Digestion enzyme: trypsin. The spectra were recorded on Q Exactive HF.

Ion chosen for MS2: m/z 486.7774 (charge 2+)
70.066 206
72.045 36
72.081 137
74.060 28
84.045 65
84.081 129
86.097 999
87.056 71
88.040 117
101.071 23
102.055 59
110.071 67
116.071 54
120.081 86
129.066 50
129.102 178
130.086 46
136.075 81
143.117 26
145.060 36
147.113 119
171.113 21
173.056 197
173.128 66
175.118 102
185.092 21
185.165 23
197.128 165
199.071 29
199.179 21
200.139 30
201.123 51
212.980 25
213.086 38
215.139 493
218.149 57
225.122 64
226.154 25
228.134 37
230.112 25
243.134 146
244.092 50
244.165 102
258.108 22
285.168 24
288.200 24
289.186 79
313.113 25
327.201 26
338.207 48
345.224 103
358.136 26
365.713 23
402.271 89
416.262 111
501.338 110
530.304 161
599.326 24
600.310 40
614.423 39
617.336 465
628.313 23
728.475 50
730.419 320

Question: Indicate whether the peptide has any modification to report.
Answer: No, none.

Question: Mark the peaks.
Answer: 175.118 y1+ +R, 288.200 y2+ +L, 345.224 y3+ +G, 416.262 y4+ +A, 530.304 y5+ +N, 617.336 y6+ +S, 730.419 y7+ +L, 365.713 y7++, 243.134 b2+ +EI, 599.326 y6-H2O+, 600.310 y6-NH3+, 225.122 b2-H2O+, 338.207 b3-H2O+, 102.055 a1+, 215.139 a2+, 101.071 internal AG-CO, 129.066 internal AG, 143.117 internal GL-CO, 171.113 internal GL, 173.128 internal LS-CO, 201.123 internal LS, 84.045 E-H2O immonium, 86.097 L/I immonium, 87.056 N immonium

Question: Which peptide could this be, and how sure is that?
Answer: {"EILSNAGLR": 0.99}

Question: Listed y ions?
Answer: y1, y2, y3, y4, y5, y6 and y7.

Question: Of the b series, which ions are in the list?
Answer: b2.